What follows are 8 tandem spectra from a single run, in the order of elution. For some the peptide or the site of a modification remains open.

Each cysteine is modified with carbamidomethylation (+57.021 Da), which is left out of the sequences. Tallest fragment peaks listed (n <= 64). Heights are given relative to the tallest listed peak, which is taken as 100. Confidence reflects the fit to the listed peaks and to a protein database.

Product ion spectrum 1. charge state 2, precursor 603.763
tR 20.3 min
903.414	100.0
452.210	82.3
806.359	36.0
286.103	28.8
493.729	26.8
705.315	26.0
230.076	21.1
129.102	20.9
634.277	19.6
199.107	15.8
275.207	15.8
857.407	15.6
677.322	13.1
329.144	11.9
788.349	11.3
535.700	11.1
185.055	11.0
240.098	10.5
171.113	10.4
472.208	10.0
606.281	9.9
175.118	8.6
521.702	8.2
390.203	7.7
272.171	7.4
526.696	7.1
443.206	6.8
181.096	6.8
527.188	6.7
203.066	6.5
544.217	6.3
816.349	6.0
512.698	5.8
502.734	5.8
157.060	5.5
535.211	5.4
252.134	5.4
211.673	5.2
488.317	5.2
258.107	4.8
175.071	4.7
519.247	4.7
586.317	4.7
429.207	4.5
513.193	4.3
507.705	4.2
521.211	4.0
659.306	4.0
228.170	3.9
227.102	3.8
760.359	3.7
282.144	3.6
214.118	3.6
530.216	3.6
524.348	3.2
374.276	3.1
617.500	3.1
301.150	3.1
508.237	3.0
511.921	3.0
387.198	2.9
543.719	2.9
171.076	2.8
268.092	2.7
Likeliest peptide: DSTPTAS(fo)ESQR, 45%; or DSTPT(fo)ASESQR, 40%
Same sequence; the site is what is uncertain.
Ion assignments (best match): {"internal-TP-28": 171.113, "a2": 175.071, "y1": 175.118, "internal-TP-18": 181.096, "b2-18": 185.055, "internal-TP": 199.107, "b2": 203.066, "b3-18": 286.103, "y8-18^2": 443.206, "y8^2": 452.210, "y9-18^2": 493.729, "y9^2": 502.734, "y4": 519.247, "y5": 634.277, "y6": 705.315, "y7-18": 788.349, "y7": 806.359, "y8": 903.414}

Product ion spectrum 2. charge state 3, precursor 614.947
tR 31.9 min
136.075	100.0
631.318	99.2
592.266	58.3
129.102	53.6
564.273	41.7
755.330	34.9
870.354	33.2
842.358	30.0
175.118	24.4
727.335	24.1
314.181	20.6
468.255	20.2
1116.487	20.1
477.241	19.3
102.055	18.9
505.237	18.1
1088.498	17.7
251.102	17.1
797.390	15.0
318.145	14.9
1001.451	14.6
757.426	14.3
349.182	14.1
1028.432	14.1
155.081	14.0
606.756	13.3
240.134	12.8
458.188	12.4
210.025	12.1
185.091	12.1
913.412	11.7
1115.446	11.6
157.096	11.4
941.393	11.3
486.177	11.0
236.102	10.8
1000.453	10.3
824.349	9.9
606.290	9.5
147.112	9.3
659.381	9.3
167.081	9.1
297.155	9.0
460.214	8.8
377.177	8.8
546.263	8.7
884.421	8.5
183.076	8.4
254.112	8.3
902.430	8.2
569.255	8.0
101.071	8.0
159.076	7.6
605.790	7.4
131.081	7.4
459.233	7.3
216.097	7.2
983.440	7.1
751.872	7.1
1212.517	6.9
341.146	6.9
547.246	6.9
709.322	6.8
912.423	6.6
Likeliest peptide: KGQPGYPSS(fo)ADYSQSSR, 60%; or KGQPGYPS(fo)SADYSQSSR, 5%
Same sequence; the site is what is uncertain.
Ion assignments (best match): {"Q immonium": 101.071, "Y immonium": 136.075, "internal-PG": 155.081, "internal-PS-28": 157.096, "internal-PS-18": 167.081, "y1": 175.118, "internal-PS": 185.091, "internal-SQ": 216.097, "internal-YS": 251.102, "b3-17": 297.155, "b3": 314.181, "internal-PGY": 318.145, "y3": 349.182, "y4-18": 459.233, "y4-17": 460.214, "b5": 468.255, "y4": 477.241, "internal-PSS(fo)AD": 486.177, "y5-18": 546.263, "y5-17": 547.246, "y5": 564.273, "y11^2": 606.756, "b6": 631.318, "y6-18": 709.322, "y6": 727.335, "b8-18": 797.390, "y7-18": 824.349, "y7": 842.358, "b9-18": 912.423, "y8": 913.412, "b10-18": 983.440, "b10": 1001.451, "y9": 1028.432, "a11": 1088.498, "y10": 1115.446, "b11": 1116.487, "y11": 1212.517}

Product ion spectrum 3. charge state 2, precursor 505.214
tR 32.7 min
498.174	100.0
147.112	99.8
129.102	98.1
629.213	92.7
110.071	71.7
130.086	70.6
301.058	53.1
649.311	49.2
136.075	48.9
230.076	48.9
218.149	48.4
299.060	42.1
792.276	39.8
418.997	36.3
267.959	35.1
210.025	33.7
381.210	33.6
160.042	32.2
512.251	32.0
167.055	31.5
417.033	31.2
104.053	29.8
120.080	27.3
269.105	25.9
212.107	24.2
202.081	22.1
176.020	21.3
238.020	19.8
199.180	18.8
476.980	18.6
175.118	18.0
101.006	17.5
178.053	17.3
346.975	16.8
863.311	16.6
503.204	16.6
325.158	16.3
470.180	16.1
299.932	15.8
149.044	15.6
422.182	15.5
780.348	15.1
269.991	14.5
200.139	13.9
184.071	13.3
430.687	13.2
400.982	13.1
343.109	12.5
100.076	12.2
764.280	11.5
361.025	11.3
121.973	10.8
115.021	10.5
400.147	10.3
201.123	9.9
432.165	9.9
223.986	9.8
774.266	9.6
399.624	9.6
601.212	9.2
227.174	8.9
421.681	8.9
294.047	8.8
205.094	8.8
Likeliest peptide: (fo)-GGSMHMYAK, 70%; or GGS(fo)MHMYAK, 15%
Same sequence; the site is what is uncertain.
Ion assignments (best match): {"M immonium": 104.053, "H immonium": 110.071, "y1-18": 129.102, "y1-17": 130.086, "Y immonium": 136.075, "y1": 147.112, "y2-18": 200.139, "y2-17": 201.123, "a3": 202.081, "y2": 218.149, "b3": 230.076, "internal-MH": 269.105, "y5^2": 325.158, "b4-18": 343.109, "y3": 381.210, "internal-MHM": 400.147, "b8^2": 432.165, "a5": 470.180, "b5": 498.174, "internal-HMYA": 503.204, "y4": 512.251, "a6": 601.212, "b6": 629.213, "y5": 649.311, "a7": 764.280, "b7-18": 774.266, "y6": 780.348, "b7": 792.276, "b8": 863.311}

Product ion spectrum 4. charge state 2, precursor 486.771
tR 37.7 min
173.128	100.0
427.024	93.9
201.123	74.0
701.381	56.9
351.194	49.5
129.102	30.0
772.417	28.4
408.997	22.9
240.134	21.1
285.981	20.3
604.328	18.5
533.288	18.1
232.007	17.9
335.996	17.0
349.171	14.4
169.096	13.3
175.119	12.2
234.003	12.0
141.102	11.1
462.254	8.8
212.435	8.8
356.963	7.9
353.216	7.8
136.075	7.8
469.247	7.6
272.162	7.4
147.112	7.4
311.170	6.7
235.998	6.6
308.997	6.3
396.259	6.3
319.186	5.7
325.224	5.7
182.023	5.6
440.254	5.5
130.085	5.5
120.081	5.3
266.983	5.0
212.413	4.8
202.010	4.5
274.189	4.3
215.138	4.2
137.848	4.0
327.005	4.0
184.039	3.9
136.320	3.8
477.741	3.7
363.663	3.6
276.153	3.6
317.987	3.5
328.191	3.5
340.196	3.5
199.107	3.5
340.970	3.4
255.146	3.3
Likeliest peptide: SLAPAAIS(fo)SK, 45%; or SLAPAAISS(fo)K, 45%
Same sequence; the site is what is uncertain.
Ion assignments (best match): {"y1-18": 129.102, "y1-17": 130.085, "internal-AP-28": 141.102, "y1": 147.112, "internal-AP": 169.096, "a2": 173.128, "b2": 201.123, "internal-APA": 240.134, "b3": 272.162, "internal-APAA": 311.170, "y3": 349.171, "y7^2": 351.194, "internal-LAPA": 353.216, "y4": 462.254, "y5": 533.288, "y6": 604.328, "y7": 701.381, "y8": 772.417}

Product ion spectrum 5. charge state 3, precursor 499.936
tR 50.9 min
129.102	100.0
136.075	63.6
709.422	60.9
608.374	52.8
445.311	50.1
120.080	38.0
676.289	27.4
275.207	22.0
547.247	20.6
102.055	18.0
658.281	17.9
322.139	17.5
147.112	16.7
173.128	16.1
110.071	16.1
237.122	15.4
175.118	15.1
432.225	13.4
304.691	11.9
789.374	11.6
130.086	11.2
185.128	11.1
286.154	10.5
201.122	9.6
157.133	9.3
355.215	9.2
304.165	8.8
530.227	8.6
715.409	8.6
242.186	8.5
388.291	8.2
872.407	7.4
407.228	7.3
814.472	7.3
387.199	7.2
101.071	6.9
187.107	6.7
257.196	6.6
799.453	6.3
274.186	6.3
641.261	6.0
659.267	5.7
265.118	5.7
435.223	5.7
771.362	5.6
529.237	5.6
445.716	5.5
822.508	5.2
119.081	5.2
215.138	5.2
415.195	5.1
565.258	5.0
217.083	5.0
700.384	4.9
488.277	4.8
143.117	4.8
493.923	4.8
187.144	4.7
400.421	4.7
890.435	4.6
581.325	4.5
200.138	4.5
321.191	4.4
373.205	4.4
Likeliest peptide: (fo)-KFQDEITYGLKK, 85%
Elemental formula: C69H108N16O21; Matched intensity: 78%
Ion assignments: {"Q immonium": 101.071, "E immonium": 102.055, "F immonium": 120.080, "a1": 129.102, "y1-17": 130.086, "Y immonium": 136.075, "y1": 147.112, "internal-IT-28": 187.144, "internal-IT": 215.138, "internal-TY-28": 237.122, "internal-LK": 242.186, "y2-18": 257.196, "internal-TY": 265.118, "y2": 275.207, "b2-18": 286.154, "b2": 304.165, "y5^2": 304.691, "internal-TYG": 322.139, "y6^2": 355.215, "y3": 388.291, "b3-17": 415.195, "b3": 432.225, "internal-ITYG": 435.223, "y4": 445.311, "b7^2": 445.716, "b4-18": 529.237, "b4-17": 530.227, "b4": 547.247, "y5": 608.374, "b5-18": 658.281, "b5-17": 659.267, "b5": 676.289, "y6": 709.422, "b6-18": 771.362, "b6": 789.374, "y7": 822.508, "b7-18": 872.407}

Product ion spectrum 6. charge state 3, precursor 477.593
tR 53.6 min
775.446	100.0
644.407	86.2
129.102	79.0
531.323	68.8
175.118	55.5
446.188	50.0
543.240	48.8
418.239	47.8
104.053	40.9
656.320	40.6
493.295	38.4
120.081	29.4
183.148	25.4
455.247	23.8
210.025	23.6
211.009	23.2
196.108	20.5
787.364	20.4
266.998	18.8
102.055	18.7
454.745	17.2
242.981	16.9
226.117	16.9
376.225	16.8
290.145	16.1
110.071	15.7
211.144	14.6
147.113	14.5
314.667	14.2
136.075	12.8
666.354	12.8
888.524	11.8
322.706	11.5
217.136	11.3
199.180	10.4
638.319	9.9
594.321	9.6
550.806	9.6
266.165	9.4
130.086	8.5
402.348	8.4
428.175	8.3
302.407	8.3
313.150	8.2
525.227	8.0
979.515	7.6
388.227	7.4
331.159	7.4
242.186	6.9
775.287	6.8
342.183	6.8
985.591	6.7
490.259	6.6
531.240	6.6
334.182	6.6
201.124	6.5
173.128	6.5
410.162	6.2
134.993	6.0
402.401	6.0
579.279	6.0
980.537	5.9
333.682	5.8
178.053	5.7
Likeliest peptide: (fo)-SKSDPIMLLKDR, 85%
Elemental formula: C61H107N17O20S; Matched intensity: 62%
Ion assignments: {"M immonium": 104.053, "y1": 175.118, "internal-PI-28": 183.148, "internal-PI": 211.144, "b2-18": 226.117, "internal-LK": 242.186, "y4^2": 266.165, "y2": 290.145, "b3-18": 313.150, "y5^2": 322.706, "b3": 331.159, "internal-PIM": 342.183, "y6^2": 388.227, "y3": 418.239, "b4-18": 428.175, "b4": 446.188, "y8^2": 493.295, "b5-18": 525.227, "y4": 531.323, "b5": 543.240, "y9^2": 550.806, "y10^2": 594.321, "b6-18": 638.319, "y5": 644.407, "b6": 656.320, "y6": 775.446, "b7": 787.364, "y7": 888.524, "y8": 985.591}

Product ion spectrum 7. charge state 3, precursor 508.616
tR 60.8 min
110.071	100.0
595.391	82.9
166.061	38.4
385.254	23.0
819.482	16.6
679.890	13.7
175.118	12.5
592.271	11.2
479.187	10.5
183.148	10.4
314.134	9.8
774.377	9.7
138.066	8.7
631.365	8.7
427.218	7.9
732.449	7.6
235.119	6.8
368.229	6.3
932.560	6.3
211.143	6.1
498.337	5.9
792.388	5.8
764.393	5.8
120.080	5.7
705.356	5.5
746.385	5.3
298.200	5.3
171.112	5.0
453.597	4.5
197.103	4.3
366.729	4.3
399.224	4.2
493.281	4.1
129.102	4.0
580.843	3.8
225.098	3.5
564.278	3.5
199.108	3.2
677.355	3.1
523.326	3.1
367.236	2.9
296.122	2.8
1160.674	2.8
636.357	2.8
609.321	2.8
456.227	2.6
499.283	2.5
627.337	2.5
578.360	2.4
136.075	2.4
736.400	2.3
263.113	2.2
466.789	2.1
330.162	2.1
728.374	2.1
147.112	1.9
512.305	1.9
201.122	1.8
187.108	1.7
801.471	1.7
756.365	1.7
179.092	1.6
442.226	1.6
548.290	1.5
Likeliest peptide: (fo)-HPTDLLSHPLPLR, 85%
Elemental formula: C69H110N20O19; Matched intensity: 90%
Ion assignments: {"H immonium": 110.071, "a1": 138.066, "b1": 166.061, "internal-PT-28": 171.112, "y1": 175.118, "internal-PL-28": 183.148, "internal-SH-28": 197.103, "internal-PT": 199.108, "internal-LS": 201.122, "internal-PL": 211.143, "internal-SH": 225.098, "a2": 235.119, "b2": 263.113, "internal-PTD-18": 296.122, "y5^2": 298.200, "internal-PTD": 314.134, "internal-TDL": 330.162, "y6^2": 366.729, "y6^2 M+1": 367.236, "y3-17": 368.229, "y3": 385.254, "internal-PTDL": 427.218, "y12^3": 453.597, "y8^2": 466.789, "b4": 479.187, "y4": 498.337, "y9^2": 523.326, "a5": 564.278, "y5-17": 578.360, "y10^2": 580.843, "b5": 592.271, "y5": 595.391, "internal-PTDLLS": 627.337, "y11^2": 631.365, "a6": 677.355, "y12^2": 679.890, "b6": 705.356, "y6": 732.449, "a7": 764.393, "b7-18": 774.377, "b7": 792.388, "y7-18": 801.471, "y7": 819.482, "y8": 932.560, "y10": 1160.674}

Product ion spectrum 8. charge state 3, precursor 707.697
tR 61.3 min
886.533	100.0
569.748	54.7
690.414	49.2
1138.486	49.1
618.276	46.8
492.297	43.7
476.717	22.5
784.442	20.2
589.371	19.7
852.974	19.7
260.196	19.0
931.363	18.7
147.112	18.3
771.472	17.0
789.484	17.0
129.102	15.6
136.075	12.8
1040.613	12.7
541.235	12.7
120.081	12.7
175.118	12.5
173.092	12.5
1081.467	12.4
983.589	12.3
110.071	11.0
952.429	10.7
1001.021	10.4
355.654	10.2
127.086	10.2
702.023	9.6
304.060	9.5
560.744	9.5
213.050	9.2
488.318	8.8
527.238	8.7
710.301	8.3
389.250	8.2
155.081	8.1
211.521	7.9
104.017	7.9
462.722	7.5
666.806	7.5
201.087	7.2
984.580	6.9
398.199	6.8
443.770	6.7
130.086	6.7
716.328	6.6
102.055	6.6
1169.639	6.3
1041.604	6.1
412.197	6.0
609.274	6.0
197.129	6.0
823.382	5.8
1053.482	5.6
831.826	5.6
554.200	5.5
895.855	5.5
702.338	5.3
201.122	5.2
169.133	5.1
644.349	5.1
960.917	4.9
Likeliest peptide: (fo)-CDLHRLEEGPPVTTVLTR, 90%
Elemental formula: C90H149N27O30S; Matched intensity: 78%
Ion assignments: {"E immonium": 102.055, "H immonium": 110.071, "internal-GP-28": 127.086, "internal-GP": 155.081, "internal-PV-28": 169.133, "y1": 175.118, "internal-PV": 197.129, "internal-VT": 201.122, "b2": 304.060, "b5^2": 355.654, "y3": 389.250, "b6^2": 412.197, "y8^2": 443.770, "b7^2": 476.717, "y4": 488.318, "y9^2": 492.297, "b8^2": 541.235, "b4": 554.200, "b9-18^2": 560.744, "b9^2": 569.748, "y5": 589.371, "b10-18^2": 609.274, "b10^2": 618.276, "b11^2": 666.806, "y6": 690.414, "parent-17^3": 702.023, "b5": 710.301, "b12^2": 716.328, "y7-18": 771.472, "y14^2": 784.442, "y7": 789.484, "b6": 823.382, "y15^2": 852.974, "y8": 886.533, "b7": 952.429, "y9": 983.589, "y9 M+1": 984.580, "y10": 1040.613, "y10 M+1": 1041.604, "a8": 1053.482, "b8": 1081.467, "b9": 1138.486, "y11": 1169.639}

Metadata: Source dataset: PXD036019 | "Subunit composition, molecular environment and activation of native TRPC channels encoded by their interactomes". Organisms in this study: Mus musculus and Rattus norvegicus. Experimental condition: material: brain plasma membrane-enriched fraction; genotype: TRPC1 knockout; treatment: affinity purification with anti-TRPC1 antibodies (1A+1B); extract: solubilised in ComplexioLyte CL-91. Peptides were generated by digestion with trypsin.